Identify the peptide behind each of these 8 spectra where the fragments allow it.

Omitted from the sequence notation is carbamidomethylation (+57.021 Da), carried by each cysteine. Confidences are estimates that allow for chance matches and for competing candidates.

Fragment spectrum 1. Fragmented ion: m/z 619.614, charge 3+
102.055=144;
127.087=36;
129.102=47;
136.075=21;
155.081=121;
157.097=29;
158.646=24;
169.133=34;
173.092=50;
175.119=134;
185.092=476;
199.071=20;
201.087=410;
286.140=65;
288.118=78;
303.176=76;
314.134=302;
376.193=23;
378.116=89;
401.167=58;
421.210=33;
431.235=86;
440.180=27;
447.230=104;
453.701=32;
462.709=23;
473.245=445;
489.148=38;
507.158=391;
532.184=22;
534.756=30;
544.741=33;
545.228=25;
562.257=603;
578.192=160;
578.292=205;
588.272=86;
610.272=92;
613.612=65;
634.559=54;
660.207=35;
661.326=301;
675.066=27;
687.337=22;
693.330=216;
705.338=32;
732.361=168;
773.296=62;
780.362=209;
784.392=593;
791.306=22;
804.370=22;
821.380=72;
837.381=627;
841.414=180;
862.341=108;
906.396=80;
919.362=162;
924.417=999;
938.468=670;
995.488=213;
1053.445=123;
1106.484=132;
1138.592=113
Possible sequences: {"S(ph)HSQASLAGPGPVDPSNR": "likely", "SHS(ph)QASLAGPGPVDPSNR": "long shot", "SHSQAS(ph)LAGPGPVDPSNR": "long shot"}
Taxon: Homo sapiens; Observed mass: 1855.820 Da
Annotation for the leading candidate: 175.12 (y1); 376.19 (y3); 421.21 (y8^2); 473.25 (y4); 588.27 (y5); 613.61 (prec-18^3); 660.21 (b6-18); 687.34 (y6); 693.33 (b7-98); 773.30 (b7-18); 784.39 (y7); 791.31 (b7); 821.38 (b9-98); 841.41 (y8); 862.34 (b8); 919.36 (b9); 938.47 (y9); 995.49 (y10)

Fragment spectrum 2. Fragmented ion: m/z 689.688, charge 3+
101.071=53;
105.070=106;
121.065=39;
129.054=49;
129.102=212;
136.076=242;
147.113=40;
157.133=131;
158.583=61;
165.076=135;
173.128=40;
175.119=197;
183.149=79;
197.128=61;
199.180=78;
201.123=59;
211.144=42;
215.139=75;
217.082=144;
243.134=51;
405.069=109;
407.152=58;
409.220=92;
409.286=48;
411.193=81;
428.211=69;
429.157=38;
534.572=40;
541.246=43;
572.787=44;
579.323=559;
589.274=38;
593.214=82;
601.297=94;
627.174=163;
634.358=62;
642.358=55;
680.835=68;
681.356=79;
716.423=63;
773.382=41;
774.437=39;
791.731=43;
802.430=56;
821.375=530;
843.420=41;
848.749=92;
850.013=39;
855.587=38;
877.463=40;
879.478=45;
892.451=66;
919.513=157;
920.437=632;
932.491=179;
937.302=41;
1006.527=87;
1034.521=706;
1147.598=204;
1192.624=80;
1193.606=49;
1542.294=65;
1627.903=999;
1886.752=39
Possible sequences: {"RLSEDYGVLKTD(-h2o)EGIAYR": "long shot", "RLSEDYGVLKT(-h2o)DEGIAYR": "long shot", "RLSEDYGVLKTDE(-h2o)GIAYR": "long shot"}
Observed mass: 2066.042 Da
Annotation for the leading candidate: 136.08 (Y immonium); 173.13 (int(LS-28)); 175.12 (y1); 201.12 (int(LS)); 217.08 (int(SE)); 409.22 (y3); 411.19 (b7^2); 579.32 (y5); 601.30 (b5); 773.38 (b14^2); 821.38 (b7); 892.45 (a8); 920.44 (b8); 1034.52 (y9); 1147.60 (y10)

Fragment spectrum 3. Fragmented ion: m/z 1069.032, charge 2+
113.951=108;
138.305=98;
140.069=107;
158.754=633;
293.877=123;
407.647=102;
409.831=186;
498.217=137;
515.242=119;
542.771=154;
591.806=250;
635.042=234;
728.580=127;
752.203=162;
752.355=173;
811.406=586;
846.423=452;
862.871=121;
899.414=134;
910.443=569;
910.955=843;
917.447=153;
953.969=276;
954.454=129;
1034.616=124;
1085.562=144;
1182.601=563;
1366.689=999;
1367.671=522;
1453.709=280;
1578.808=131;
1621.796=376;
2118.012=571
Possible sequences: {"QTSPTPASPSPPAAPCPFVAR selected as M+1": "very likely"}
Explained intensity: 54%; Bonds covered: 9 of 20; Taxon: Homo sapiens; Observed mass: 2136.049 Da (M+1 peak)
Annotation: 498.22 (b5-17); 515.24 (b5); 591.81 (y11^2); 752.36 (b8-18); 811.41 (y16^2); 846.42 (y7); 910.44 (y18^2); 917.45 (y8); 953.97 (y19^2); 954.45 (b10); 1085.56 (y10); 1182.60 (y11); 1366.69 (y13); 1453.71 (y14); 1621.80 (y16)

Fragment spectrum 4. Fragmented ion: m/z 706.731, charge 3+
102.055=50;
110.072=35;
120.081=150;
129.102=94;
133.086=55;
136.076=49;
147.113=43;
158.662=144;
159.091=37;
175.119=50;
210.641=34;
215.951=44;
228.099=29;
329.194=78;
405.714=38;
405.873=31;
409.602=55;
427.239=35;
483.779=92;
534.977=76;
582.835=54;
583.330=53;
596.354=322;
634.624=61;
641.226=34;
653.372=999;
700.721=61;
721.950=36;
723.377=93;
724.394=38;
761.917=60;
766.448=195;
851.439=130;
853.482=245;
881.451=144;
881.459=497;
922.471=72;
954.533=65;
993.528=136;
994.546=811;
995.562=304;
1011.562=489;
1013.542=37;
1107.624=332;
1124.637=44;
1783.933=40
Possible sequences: {"RPPALGW(diox)ALLGTSLGPGLGPR": "likely"}
Observed mass: 2117.171 Da
Annotation: 159.09 (W immonium); 175.12 (y1); 329.19 (y3); 405.71 (b7^2); 582.84 (b11^2); 596.35 (y6); 653.37 (y7); 700.72 (prec-18^3); 724.39 (b14-18^2); 761.92 (b15^2); 766.45 (y8); 853.48 (y9); 881.46 (b8); 954.53 (y10); 993.53 (y11-18); 994.55 (b9); 1011.56 (y11); 1107.62 (b10); 1124.64 (y12)

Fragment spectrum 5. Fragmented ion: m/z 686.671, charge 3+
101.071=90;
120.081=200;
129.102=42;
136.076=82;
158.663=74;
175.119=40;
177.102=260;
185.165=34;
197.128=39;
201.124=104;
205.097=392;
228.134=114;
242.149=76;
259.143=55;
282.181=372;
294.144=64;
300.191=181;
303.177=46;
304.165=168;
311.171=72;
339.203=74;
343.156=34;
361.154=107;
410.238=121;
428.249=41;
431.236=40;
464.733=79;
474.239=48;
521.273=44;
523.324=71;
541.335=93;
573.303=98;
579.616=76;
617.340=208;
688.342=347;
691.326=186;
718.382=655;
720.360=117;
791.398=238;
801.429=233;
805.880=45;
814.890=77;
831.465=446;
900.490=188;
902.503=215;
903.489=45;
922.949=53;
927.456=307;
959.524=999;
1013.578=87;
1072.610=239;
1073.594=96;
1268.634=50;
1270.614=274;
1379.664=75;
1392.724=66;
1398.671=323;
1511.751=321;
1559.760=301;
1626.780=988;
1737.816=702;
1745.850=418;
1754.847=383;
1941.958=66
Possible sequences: {"GFVQDIQNDIHASSSLNGR": "near certain"}
Explained intensity: 44%; Bonds covered: 11 of 18; Taxon: Homo sapiens; Observed mass: 2056.991 Da
Annotation: 101.07 (Q immonium); 120.08 (F immonium); 175.12 (y1); 177.10 (a2); 201.12 (int(SL)); 205.10 (b2); 228.13 (int(VQ)); 242.15 (int(IQ)); 304.17 (b3); 464.73 (y9^2); 521.27 (y10^2); 691.33 (y13-17^2); 720.36 (y7); 791.40 (y8); 927.46 (y17^2); 1270.61 (y12); 1398.67 (y13); 1511.75 (y14); 1626.78 (y15); 1737.82 (y16-17); 1754.85 (y16)

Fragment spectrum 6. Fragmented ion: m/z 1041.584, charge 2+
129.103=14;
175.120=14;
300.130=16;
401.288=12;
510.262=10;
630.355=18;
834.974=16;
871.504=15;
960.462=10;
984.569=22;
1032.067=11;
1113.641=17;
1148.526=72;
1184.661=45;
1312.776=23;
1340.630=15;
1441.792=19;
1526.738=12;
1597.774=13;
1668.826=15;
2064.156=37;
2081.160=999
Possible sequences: {"IAIDNLEKAELLQGGDLLR selected as M+1": "near certain"}
Explained intensity: 86%; Bonds covered: 10 of 18; Taxon: Homo sapiens; Observed mass: 2081.153 Da (M+1 peak)
Annotation: 175.12 (y1); 401.29 (y3); 510.26 (b5-17); 630.36 (y6); 834.97 (y15^2); 871.50 (y8); 984.57 (y9); 1032.07 (prec-18^2); 1113.64 (y10); 1184.66 (y11); 1312.78 (y12); 1441.79 (y13); 2081.16 (prec)

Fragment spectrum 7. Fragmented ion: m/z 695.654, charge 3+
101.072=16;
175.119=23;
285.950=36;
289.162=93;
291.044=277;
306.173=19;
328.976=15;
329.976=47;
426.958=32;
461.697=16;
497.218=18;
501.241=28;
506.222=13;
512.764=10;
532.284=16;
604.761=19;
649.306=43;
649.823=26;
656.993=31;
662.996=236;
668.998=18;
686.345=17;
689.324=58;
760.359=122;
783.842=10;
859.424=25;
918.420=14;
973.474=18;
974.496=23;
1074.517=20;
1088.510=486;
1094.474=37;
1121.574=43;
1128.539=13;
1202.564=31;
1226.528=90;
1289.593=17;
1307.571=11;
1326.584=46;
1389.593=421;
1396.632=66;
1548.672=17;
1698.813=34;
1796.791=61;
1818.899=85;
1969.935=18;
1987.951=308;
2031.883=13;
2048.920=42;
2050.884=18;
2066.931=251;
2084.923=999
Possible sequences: {"TRRQS(ph)SGSATNVASTPDNR": "toss-up", "T(ph)RRQSSGSATNVASTPDNR": "long shot", "TRRQSS(ph)GSATNVASTPDNR": "long shot"}
Taxon: Homo sapiens; Observed mass: 2083.940 Da
Annotation for the leading candidate: 101.07 (Q immonium); 175.12 (y1); 289.16 (y2); 306.17 (b5-98^2); 461.70 (b8-18^2); 497.22 (b9-18^2); 501.24 (y4); 506.22 (b9^2); 604.76 (b11-18^2); 663.00 (prec-98^3); 689.32 (y6); 760.36 (y7); 859.42 (y8); 973.47 (y9); 1074.52 (y10); 1094.47 (b10-18); 1226.53 (b11); 1396.63 (b13); 1698.81 (b17-98); 1796.79 (b17)

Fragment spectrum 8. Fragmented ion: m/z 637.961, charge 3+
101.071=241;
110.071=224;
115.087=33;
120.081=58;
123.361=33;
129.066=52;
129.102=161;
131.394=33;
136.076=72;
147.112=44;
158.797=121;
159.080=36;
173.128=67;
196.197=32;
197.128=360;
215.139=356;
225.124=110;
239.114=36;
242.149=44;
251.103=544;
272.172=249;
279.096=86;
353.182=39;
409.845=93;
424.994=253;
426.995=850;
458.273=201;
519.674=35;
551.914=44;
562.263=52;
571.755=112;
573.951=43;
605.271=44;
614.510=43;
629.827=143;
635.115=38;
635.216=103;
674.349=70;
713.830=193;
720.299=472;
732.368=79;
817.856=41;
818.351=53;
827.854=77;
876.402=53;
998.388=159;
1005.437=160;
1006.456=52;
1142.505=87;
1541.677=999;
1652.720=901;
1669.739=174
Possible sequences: {"EIQN(deam)GNLHESDSESVPR": "near certain"}
Explained intensity: 53%; Bonds covered: 9 of 16; Taxon: Homo sapiens; Observed mass: 1910.861 Da
Annotation: 101.07 (Q immonium); 110.07 (H immonium); 197.13 (int(VP)); 215.14 (a2); 225.12 (b2-18); 242.15 (int(IQ)); 272.17 (y2); 353.18 (b3-18); 458.27 (y4); 571.76 (y10^2); 674.35 (y6); 713.83 (y13^2); 876.40 (y8); 1005.44 (y9); 1142.51 (y10); 1541.68 (y14); 1652.72 (y15-17); 1669.74 (y15)

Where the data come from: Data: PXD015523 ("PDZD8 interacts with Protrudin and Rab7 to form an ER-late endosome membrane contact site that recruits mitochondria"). Taxonomy: Homo sapiens. The study identifies interaction partners of the ER protein PDZD8 and of Protrudin (ZFYVE27) to characterise an ER–late endosome membrane contact site. Endogenous proteins were immunoprecipitated from crosslinked HCT116 cells with anti-PDZD8 or anti-Protrudin antibodies, or without antibody as control, in three biological replicates each, and analysed by label-free mass spectrometry. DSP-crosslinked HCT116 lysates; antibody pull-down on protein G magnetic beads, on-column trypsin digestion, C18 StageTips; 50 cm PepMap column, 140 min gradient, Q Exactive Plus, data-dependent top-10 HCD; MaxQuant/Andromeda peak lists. Digestion enzyme: trypsin. What were the spectra measured on? Q Exactive Plus. These are deconvoluted peaks, so an ion of higher charge, the precursor included, can appear at its 1+ m/z.